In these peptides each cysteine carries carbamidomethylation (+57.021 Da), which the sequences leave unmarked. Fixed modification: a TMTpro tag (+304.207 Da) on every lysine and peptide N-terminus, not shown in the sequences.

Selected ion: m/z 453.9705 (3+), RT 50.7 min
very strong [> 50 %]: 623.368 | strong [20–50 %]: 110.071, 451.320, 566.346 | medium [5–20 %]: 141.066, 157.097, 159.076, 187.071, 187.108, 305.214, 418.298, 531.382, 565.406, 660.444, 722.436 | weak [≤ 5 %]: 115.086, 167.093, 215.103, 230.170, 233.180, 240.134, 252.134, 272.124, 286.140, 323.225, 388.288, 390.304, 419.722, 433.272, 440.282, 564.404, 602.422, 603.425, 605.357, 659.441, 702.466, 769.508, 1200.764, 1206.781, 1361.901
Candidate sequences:
1. LLAGHLK (0.99)
Molecular formula: C51[13C]14H112N12[15N]4O14; Theoretical neutral mass: 1358.8895 Da; Precursor mass error: +0.1 ppm; Intensity explained: 29%; Precursor neutral mass: 1358.890 Da; Stretches of unproven order: none
Assigned peaks: immonium H (110.071) | intact tag (305.214) | a1 (390.304) | b1 (418.298) | y1 (451.320) | b2 (531.382) | y2 (564.404) | b3 (602.422) | b4 (659.441)

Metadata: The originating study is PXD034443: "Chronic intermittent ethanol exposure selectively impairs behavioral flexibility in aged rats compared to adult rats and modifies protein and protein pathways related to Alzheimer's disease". Organism: Rattus norvegicus. Recorded for this sample: material: hippocampus; time: young adult (8 weeks old at start); tmt mix: ethanol gavage and water gavage rats; fraction: 23. Proteolysis was carried out with trypsin. The mass spectrometer used for acquisition was Q Exactive HF.